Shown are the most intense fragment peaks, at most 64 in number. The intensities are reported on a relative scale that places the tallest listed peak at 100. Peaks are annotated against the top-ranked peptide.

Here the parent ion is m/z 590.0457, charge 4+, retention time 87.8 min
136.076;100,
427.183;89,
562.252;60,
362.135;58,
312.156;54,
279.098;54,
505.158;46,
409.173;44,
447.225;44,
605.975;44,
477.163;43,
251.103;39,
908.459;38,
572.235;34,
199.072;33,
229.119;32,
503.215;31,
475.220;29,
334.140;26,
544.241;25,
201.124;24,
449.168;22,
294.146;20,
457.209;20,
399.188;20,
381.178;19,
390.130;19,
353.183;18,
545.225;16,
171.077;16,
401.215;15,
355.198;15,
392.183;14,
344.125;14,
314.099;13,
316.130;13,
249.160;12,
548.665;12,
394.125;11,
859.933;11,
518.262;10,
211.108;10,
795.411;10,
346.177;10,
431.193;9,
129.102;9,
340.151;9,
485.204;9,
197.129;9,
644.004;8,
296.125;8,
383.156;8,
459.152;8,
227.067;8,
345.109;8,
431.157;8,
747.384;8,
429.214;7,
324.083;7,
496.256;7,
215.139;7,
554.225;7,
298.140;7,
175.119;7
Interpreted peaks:
mz,ion
175.119,y1
401.215,y3
747.384,y6
496.256,y8++
795.411,y13++
859.933,y14++
908.459,y15++
605.975,y15+++
211.108,b2
298.140,b3
Candidate peptides:
1. LN(-nh3)SMLPEAERLEPFSMKPER: weak, 40%

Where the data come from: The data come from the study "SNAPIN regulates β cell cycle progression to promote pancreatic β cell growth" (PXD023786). Derived from Mus musculus. Sample details: strain: Min6; material: pancreatic beta cell line cells; treatment: anti-Flag pull-down; extract: Flag immunoprecipitation eluate. The protease used was trypsin. Measured on Orbitrap Fusion Lumos (HCD).